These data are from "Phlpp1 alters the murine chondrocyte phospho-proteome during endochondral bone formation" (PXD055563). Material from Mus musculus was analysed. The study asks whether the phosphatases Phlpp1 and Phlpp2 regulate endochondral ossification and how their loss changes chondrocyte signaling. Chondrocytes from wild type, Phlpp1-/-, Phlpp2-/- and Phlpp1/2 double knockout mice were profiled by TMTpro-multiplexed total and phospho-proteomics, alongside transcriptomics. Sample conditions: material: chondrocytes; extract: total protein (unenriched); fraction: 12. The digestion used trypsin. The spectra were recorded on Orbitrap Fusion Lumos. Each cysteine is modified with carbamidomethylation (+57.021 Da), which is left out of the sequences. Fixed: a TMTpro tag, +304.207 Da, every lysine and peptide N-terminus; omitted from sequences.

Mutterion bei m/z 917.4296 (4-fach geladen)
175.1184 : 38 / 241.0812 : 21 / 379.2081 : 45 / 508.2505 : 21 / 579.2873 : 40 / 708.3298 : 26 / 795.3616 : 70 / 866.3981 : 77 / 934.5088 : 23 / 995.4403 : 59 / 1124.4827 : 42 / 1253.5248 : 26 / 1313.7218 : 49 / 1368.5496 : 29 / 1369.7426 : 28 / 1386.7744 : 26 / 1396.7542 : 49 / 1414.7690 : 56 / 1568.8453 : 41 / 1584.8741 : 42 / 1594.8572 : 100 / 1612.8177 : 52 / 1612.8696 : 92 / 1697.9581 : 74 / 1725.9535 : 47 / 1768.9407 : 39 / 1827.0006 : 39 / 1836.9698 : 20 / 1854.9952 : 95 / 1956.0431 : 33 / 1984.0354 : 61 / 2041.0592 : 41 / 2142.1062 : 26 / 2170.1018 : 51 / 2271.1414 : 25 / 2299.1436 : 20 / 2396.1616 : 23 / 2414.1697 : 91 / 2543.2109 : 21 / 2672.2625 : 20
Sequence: RRPGASPTGETPTIEEGEEDEEEASEAEGFR
Probability correct: 0.99
Close rivals: none found
Formula: C145[13C]7H237N41[15N]2O62 | Calculated monoisotopic mass: 3665.6890 Da | Error: +0.1 ppm | Intensity explained: 89% | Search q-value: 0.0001 | Taxon: Mus musculus
Explained peaks:
  175.1184 y1
  379.2081 y3
  508.2505 y4
  579.2873 y5
  708.3298 y6
  795.3616 y7
  866.3981 y8
  995.4403 y9
  1124.4827 y10
  1253.5248 y11
  1368.5496 y12
  1313.7218 b10
  1414.7690 b11
  1612.8696 b13
  1725.9535 b14
  1854.9952 b15
  1984.0354 b16
  2041.0592 b17
  2170.1018 b18
  2299.1436 b19
  2414.1697 b20
  2543.2109 b21
  2672.2625 b22
  1396.7542 b11-H2O
  1594.8572 b13-H2O
  1836.9698 b15-H2O
  2396.1616 b20-H2O
  1386.7744 a11
  1584.8741 a13
  1697.9581 a14
  1827.0006 a15
  1956.0431 a16
  2142.1062 a18
  2271.1414 a19